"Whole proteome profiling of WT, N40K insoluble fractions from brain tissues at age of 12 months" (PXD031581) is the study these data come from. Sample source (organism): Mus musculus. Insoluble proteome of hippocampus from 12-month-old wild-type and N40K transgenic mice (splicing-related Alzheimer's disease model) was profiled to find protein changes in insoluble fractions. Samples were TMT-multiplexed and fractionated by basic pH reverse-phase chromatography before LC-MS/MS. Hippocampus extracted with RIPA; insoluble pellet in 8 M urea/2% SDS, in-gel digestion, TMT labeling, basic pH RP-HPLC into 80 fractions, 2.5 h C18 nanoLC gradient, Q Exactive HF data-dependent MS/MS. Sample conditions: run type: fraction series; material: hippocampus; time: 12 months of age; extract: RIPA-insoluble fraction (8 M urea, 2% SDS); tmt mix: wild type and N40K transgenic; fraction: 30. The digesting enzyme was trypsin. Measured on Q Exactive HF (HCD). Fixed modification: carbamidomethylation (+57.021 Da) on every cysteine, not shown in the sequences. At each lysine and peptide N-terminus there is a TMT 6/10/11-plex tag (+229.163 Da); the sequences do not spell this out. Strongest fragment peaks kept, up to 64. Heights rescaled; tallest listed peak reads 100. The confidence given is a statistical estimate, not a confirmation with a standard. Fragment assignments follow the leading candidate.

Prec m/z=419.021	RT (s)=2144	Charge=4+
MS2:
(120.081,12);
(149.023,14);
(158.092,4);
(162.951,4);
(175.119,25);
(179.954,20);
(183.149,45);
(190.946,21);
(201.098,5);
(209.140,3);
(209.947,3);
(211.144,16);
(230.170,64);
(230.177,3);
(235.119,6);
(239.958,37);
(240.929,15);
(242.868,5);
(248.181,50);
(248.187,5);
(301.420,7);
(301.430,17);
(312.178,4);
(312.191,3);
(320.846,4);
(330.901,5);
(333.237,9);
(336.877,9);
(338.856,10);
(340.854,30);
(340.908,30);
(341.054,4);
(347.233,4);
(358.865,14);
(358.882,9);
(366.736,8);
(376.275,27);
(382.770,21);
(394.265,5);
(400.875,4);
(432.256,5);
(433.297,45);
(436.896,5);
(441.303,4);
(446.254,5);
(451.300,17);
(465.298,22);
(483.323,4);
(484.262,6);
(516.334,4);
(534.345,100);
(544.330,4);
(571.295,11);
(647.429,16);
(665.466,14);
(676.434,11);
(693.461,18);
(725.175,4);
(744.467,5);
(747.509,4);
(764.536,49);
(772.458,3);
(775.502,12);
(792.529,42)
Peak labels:
376.275,y1 +K
433.297,y2 +G
534.345,y3 +T
647.429,y4 +L
483.323,b2 +PR
693.461,b4 +PL
347.233,b4²⁺
792.529,b5 +V
465.298,b6²⁺ +H
516.334,y3-H2O
676.434,b4-NH3
775.502,b5-NH3
665.466,a4
764.536,a5
312.191,PLT internal
230.170,intact tag
Sequence: PRPLVHPLTGK [confident]
Modified residues: only the fixed ones | Theoretical neutral mass: 1672.0554 Da | Protein: SH3 and multiple ankyrin repeat domains protein 1 (Shank1, D3YZU1) | Residues: 1339-1349 | Organism: Mus musculus